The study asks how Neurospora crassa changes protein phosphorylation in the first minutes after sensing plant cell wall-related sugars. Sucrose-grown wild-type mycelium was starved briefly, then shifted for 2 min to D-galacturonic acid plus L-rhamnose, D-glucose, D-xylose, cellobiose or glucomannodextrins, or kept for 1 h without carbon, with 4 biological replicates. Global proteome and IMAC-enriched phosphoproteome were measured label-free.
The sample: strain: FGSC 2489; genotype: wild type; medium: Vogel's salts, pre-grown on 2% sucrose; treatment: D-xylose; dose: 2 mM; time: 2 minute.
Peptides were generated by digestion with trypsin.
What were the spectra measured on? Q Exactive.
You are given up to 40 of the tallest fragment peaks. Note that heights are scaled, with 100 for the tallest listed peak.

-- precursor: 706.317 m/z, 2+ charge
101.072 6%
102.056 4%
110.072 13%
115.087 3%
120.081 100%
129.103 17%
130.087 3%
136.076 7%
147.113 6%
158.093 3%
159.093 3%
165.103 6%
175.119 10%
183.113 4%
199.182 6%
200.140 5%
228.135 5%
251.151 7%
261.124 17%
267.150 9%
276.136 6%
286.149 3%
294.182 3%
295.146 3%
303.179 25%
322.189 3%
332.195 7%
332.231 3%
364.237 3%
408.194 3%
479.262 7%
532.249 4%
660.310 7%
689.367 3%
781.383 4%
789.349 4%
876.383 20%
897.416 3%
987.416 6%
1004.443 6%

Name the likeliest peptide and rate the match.
[Acetyl]-AFFQSEQNDQR
Confidence in the match: almost certain, 99%
Alternative assignments: n/a

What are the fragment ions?
| m/z | ion |
|---|---|
| 120.081 | immonium F |
| 303.179 | y2 |
| 876.383 | y7 |
| 261.124 | b2 |
| 175.119 | y1 |
| 267.150 | internal-FF-28 |
| 660.310 | y5 |
| 101.072 | immonium Q |
| 1004.443 | y8 |
| 276.136 | internal-FQ |
| 987.416 | y8-17 |
| 532.249 | y4 |
| 789.349 | y6 |
| 102.056 | immonium E |
| 158.093 | y1-17 |
| 286.149 | y2-17 |
| 295.146 | internal-FF |
| 408.194 | b3 |